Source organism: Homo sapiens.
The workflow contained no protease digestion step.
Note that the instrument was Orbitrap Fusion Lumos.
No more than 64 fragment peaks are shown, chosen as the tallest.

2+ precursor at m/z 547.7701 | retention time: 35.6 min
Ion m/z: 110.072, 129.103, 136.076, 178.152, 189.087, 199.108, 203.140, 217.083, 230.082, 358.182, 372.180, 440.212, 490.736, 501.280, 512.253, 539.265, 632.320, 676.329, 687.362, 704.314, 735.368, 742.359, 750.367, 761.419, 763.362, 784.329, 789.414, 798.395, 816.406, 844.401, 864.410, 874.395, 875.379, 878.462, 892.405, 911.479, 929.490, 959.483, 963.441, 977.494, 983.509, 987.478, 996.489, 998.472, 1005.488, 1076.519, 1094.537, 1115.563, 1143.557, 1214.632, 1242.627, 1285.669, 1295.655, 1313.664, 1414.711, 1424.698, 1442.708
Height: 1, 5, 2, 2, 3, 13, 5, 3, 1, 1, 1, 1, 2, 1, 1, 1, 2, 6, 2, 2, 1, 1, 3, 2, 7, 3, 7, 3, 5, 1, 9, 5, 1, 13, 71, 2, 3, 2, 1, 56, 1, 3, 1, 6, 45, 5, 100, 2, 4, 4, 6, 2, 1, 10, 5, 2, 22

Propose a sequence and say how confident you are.
SEKRMMEIA, near certain, 99%

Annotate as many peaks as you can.
- y2+, 203.140
- y6+, 750.367
- y7+, 878.462
- b2+, 217.083
- b4+, 501.280
- b5+, 632.320
- b6+, 763.362
- b7+, 892.405
- b8+, 1005.488
- b7-H2O+, 874.395
- b7-NH3+, 875.379
- b8-H2O+, 987.478
- a2+, 189.087
- a6+, 735.368
- a7+, 864.410
- a8+, 977.494
- precursor+, 1094.537

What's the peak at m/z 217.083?
The m/z 217.083 peak is b2+, meaning the first 2 residues (SE), charge 1+.

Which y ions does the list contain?
y2, y6 and y7.

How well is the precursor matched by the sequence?
m/z (calc) = 547.7703; error = -0.3 ppm.

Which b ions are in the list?
b2, b4, b5, b6, b7 and b8.